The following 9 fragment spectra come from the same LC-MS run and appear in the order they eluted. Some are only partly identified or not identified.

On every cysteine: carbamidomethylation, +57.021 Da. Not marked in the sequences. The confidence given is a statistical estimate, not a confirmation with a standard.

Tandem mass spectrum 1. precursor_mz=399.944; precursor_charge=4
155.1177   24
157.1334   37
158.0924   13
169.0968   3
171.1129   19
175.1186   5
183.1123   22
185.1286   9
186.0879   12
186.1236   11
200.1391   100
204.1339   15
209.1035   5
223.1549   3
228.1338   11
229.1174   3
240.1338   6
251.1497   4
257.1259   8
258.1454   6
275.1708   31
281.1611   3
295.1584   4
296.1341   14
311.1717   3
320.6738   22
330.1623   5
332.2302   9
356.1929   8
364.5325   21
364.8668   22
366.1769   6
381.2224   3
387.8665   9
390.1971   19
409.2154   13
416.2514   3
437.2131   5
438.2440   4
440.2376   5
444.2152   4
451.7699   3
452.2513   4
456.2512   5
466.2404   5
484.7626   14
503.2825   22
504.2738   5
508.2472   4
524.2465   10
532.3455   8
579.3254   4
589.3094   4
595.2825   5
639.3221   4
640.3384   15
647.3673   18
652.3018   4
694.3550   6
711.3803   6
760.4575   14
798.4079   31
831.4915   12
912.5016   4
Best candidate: MHILGAMQGAM(+15.99)GHAR
P(correct): 15%
Not ruled out: MHILGAM(+15.99)QGAMGHAR (confidence 15%); M(+15.99)HILGAMQGAMGHAR (confidence 15%)
Observed mass: 1595.747 Da
Annotated peaks (first sequence):
| m/z | ion |
|---|---|
| 158.0924 | y1-17 |
| 175.1186 | y1 |
| 440.2376 | y4 |

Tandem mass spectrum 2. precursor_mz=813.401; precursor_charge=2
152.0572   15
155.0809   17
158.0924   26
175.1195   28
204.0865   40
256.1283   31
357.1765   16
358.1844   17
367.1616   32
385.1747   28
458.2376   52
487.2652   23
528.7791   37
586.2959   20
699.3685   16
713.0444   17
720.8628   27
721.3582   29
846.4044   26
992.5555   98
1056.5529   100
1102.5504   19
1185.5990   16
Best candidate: NAPGTEPIM(+15.99)IQPGER
P(correct): 99%
Monoisotopic mass: 1624.7879 Da
Observed mass: 1624.787 Da
Stretches of unproven order: N1-A2, P3-T5, P7-I10, P12-E14
Annotated peaks:
| m/z | ion |
|---|---|
| 155.0809 | internal PG |
| 158.0924 | a2 |
| 175.1195 | y1 |
| 256.1283 | internal PGT |
| 385.1747 | internal PGTE |
| 458.2376 | y4 |
| 528.7791 | y9^2 |
| 586.2959 | y5 |
| 720.8628 | y13^2 |
| 721.3582 | y13^2+i |
| 992.5555 | y9-64 |
| 1056.5529 | y9 |
| 1185.5990 | y10 |

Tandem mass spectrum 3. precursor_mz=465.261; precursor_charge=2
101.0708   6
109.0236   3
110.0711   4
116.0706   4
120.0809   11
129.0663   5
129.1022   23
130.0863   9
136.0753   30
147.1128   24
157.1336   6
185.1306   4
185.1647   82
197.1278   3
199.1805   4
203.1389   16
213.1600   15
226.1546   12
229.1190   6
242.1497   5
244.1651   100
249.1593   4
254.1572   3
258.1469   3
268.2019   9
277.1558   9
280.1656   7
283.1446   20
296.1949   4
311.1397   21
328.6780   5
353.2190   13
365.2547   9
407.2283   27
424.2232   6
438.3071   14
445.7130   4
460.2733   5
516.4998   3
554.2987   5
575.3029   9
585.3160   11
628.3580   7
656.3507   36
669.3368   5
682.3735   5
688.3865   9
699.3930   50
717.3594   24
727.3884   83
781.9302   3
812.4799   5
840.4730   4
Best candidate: VIYFYPK
P(correct): 60%
Not ruled out: VLYFYPK (confidence 40%)
Observed mass: 928.507 Da
Annotated peaks (first sequence):
| m/z | ion |
|---|---|
| 120.0809 | imm F |
| 129.1022 | y1-18 |
| 130.0863 | y1-17 |
| 136.0753 | imm Y |
| 147.1128 | y1 |
| 185.1647 | a2 |
| 213.1600 | b2 |
| 226.1546 | y2-18 |
| 244.1651 | y2 |
| 249.1593 | internal IY-28 |
| 277.1558 | internal IY |
| 283.1446 | internal YF-28 |
| 311.1397 | internal YF |
| 407.2283 | y3 |
| 424.2232 | internal IYF |
| 554.2987 | y4 |
| 717.3594 | y5 |
Apparently also in the isolation window: GALLDLAEK (2+), giving b2 129.0663, b3 242.1497, y4 460.2733, y5 575.3029, y6 688.3865

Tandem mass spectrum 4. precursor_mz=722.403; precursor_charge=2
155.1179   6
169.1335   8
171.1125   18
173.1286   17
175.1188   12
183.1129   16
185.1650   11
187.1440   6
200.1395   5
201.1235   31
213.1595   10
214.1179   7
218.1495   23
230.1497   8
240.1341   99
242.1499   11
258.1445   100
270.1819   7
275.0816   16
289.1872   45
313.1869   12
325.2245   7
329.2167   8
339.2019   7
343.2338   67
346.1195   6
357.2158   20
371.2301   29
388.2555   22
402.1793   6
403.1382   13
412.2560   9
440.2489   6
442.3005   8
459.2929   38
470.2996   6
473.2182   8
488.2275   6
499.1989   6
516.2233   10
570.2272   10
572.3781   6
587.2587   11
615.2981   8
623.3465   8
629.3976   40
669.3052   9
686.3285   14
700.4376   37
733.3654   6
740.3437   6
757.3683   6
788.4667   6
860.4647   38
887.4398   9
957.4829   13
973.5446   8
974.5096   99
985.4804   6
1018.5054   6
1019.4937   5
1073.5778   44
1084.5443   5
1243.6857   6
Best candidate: LSGLVNCAGIAVAAK
P(correct): 99%
Monoisotopic mass: 1442.7915 Da
Observed mass: 1442.791 Da
Stretches of unproven order: L1-S2, A14-K15
Annotated peaks:
| m/z | ion |
|---|---|
| 171.1125 | internal GL |
| 173.1286 | a2 |
| 183.1129 | b2-18 |
| 185.1650 | internal LV-28 |
| 200.1395 | y2-18 |
| 201.1235 | b2 |
| 213.1595 | internal LV |
| 214.1179 | internal VN |
| 218.1495 | y2 |
| 230.1497 | a3 |
| 240.1341 | b3-18 |
| 242.1499 | internal AGI |
| 258.1445 | b3 |
| 270.1819 | internal GLV |
| 275.0816 | internal NC |
| 289.1872 | y3 |
| 313.1869 | internal AGIA |
| 343.2338 | a4 |
| 346.1195 | internal NCA |
| 357.2158 | internal SGLV |
| 371.2301 | b4 |
| 388.2555 | y4 |
| 402.1793 | internal CAGI |
| 403.1382 | internal NCAG |
| 442.3005 | a5 |
| 459.2929 | y5 |
| 470.2996 | b5 |
| 572.3781 | y6 |
| 629.3976 | y7 |
| 700.4376 | y8 |
| 860.4647 | y9 |
| 957.4829 | y10-17 |
| 974.5096 | y10 |
| 1073.5778 | y11 |
| 1243.6857 | y13 |

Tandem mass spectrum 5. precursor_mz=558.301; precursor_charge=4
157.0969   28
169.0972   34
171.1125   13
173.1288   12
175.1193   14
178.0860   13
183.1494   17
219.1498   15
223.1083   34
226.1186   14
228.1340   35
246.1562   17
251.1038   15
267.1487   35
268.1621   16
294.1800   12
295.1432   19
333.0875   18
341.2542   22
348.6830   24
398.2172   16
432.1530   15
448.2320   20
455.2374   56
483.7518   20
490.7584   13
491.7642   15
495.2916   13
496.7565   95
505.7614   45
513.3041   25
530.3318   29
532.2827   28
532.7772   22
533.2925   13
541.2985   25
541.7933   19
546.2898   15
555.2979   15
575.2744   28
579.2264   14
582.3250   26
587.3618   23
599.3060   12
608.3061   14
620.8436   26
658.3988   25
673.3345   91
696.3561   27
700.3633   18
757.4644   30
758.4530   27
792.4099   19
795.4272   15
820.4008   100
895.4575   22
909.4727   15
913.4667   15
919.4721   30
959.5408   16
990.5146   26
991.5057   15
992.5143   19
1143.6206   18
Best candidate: KLVGDCFVAPPQVHHVNTVI
P(correct): 90%
Monoisotopic mass: 2229.1728 Da
Observed mass: 2229.175 Da
Stretches of unproven order: K1-V3, G4-D5, P11-V19
Annotated peaks:
| m/z | ion |
|---|---|
| 333.0875 | internal GDC |
| 341.2542 | b3 |
| 432.1530 | internal VGDC |
| 495.2916 | b5-18 |
| 513.3041 | b5 |
| 599.3060 | internal PQVHH |
| 620.8436 | y11^2 |
| 673.3345 | b6 |
| 696.3561 | internal PPQVHH |
| 700.3633 | b19^3 |
| 792.4099 | a7 |
| 820.4008 | b7 |
| 919.4721 | b8 |
| 990.5146 | b9 |
| 991.5057 | b18-18^2 |
| 1143.6206 | y10 |

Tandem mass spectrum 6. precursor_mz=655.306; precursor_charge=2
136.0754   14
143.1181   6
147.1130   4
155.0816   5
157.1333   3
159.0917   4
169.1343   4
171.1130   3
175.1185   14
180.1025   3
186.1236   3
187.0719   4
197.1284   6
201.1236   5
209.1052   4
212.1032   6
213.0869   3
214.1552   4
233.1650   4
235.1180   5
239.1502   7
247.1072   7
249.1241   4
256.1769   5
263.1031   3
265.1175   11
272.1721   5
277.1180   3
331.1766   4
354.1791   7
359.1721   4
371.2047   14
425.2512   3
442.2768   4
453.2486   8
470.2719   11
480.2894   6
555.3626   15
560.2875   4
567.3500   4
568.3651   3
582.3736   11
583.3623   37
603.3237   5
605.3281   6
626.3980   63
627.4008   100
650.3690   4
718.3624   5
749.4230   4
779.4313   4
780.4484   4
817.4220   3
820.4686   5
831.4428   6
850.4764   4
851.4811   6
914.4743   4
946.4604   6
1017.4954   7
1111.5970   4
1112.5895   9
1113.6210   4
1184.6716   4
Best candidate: EYADLDEIWR
P(correct): 90%
Monoisotopic mass: 1308.5986 Da
Observed mass: 1308.597 Da
Stretches of unproven order: E1-Y2, D4-D6, E7-W9
Annotated peaks:
| m/z | ion |
|---|---|
| 136.0754 | imm Y |
| 159.0917 | imm W |
| 175.1185 | y1 |
| 265.1175 | a2 |
| 603.3237 | y4 |
| 946.4604 | y7 |
| 1017.4954 | y8 |

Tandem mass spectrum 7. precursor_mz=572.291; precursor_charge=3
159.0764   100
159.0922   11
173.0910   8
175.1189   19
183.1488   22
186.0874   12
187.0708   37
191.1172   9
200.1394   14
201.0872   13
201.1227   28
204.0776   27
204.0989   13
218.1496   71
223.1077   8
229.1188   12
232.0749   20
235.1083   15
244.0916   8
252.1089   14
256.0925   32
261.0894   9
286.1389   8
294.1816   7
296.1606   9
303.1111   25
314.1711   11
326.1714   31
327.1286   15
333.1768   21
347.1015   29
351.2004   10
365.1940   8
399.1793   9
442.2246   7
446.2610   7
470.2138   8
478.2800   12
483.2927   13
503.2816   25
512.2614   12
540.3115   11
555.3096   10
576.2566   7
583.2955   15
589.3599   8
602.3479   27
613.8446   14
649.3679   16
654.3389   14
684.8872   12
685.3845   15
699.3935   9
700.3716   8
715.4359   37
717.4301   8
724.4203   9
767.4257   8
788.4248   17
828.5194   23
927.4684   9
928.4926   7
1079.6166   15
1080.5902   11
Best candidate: DACAAFGGHIIVGLDAK
P(correct): 99%
Monoisotopic mass: 1713.8508 Da
Observed mass: 1713.851 Da
Stretches of unproven order: D1-A2, A16-K17
Annotated peaks:
| m/z | ion |
|---|---|
| 159.0764 | a2 |
| 187.0708 | b2 |
| 200.1394 | y2-18 |
| 201.1227 | y2-17 |
| 204.0776 | internal AC-28 |
| 218.1496 | y2 |
| 229.1188 | internal LD |
| 232.0749 | internal AC |
| 252.1089 | internal GGH |
| 286.1389 | internal GLD |
| 303.1111 | internal ACA |
| 333.1768 | y3 |
| 347.1015 | b3 |
| 365.1940 | internal GGHI |
| 399.1793 | internal FGGH |
| 446.2610 | y4 |
| 483.2927 | y9^2 |
| 503.2816 | y5 |
| 540.3115 | y11^2 |
| 602.3479 | y6 |
| 613.8446 | y12^2 |
| 649.3679 | y13^2 |
| 684.8872 | y14^2 |
| 685.3845 | y14^2+i |
| 715.4359 | y7 |
| 828.5194 | y8 |
| 1079.6166 | y11 |

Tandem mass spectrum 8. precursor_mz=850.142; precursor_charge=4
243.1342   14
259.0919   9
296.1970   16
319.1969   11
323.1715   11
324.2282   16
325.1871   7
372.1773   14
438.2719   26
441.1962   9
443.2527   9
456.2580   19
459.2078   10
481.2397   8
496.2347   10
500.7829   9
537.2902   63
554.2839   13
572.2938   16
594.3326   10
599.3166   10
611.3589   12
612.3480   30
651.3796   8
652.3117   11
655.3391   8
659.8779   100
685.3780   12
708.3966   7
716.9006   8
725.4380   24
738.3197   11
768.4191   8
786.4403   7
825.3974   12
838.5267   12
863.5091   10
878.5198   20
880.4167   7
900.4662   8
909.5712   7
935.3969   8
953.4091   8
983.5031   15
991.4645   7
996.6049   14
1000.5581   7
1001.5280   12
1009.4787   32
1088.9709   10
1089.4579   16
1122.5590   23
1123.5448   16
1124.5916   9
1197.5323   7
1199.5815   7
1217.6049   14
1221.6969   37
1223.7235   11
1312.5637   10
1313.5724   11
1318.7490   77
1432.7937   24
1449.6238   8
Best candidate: DAHPM(+15.99)AVLTGLVGAMSAFYHDAMDIDDPHQR
P(correct): 90%
Monoisotopic mass: 3396.5326 Da
Observed mass: 3396.539 Da
Stretches of unproven order: D1-V7, L8-G10, G13-Y19, A22-D24, I25-D26, P28-R31
Annotated peaks:
| m/z | ion |
|---|---|
| 496.2347 | b10-18^2 |
| 537.2902 | y4 |
| 652.3117 | y5 |
| 738.3197 | b7 |
| 880.4167 | y7 |
| 991.4645 | b10-18 |
| 1009.4787 | b10 |
| 1088.9709 | y19^2 |
| 1122.5590 | b11 |
| 1197.5323 | y10 |
| 1312.5637 | y11 |
| 1313.5724 | y11+i |
| 1449.6238 | y12 |

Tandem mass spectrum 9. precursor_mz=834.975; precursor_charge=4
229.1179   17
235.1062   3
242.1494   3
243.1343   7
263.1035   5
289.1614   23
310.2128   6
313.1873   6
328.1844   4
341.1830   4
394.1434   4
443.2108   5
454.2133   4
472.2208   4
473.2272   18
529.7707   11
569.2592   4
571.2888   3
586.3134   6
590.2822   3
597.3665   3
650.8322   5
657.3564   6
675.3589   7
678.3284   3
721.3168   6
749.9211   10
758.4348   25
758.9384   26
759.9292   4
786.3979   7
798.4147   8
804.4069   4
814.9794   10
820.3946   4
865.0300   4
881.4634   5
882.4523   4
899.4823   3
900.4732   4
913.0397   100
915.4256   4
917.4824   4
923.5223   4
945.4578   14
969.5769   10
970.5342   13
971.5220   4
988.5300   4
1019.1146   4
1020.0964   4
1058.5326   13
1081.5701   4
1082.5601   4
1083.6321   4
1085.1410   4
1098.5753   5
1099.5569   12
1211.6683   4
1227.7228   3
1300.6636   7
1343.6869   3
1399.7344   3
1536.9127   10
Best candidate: SGIKPEWM(+15.99)ILEVLPVLPPELRPLVPLDGGR
P(correct): 90%
Monoisotopic mass: 3335.8679 Da
Observed mass: 3335.871 Da
Stretches of unproven order: S1-P5, E6-W7, P14-V15, P17-R21, P22-D27, G28-R30
Annotated peaks:
| m/z | ion |
|---|---|
| 229.1179 | internal EV |
| 242.1494 | b5^2 |
| 243.1343 | internal LE |
| 289.1614 | y3 |
| 310.2128 | internal VLP |
| 473.2272 | b8^2 |
| 529.7707 | b9^2 |
| 586.3134 | b10^2 |
| 650.8322 | b11^2 |
| 749.9211 | y14-17^2 |
| 758.4348 | y14^2 |
| 758.9384 | y14^2+i |
| 798.4147 | b7 |
| 814.9794 | y15^2 |
| 913.0397 | y17^2 |
| 923.5223 | y9 |
| 945.4578 | b8 |
| 969.5769 | y18^2 |
| 1019.1146 | y19^2 |
| 1058.5326 | b9 |
| 1083.6321 | y20^2 |
| 1300.6636 | b11 |
| 1399.7344 | b12 |

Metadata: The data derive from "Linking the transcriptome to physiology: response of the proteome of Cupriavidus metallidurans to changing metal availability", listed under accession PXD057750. The sample originates from Cupriavidus metallidurans CH34. Sample conditions: medium: Tris-buffered mineral salt medium with sodium gluconate. Proteolysis was carried out with trypsin. The mass spectrometer used was Orbitrap Exploris 480, with HCD as the fragmentation method.